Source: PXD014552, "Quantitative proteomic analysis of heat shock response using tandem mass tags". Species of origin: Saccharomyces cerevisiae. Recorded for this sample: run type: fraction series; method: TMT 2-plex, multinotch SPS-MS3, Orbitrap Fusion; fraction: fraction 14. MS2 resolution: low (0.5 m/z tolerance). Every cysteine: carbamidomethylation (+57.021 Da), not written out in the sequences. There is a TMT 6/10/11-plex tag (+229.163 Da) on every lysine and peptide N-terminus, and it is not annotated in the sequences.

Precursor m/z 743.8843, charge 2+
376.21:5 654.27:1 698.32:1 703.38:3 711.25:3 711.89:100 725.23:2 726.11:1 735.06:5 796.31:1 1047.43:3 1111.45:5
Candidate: no reliable match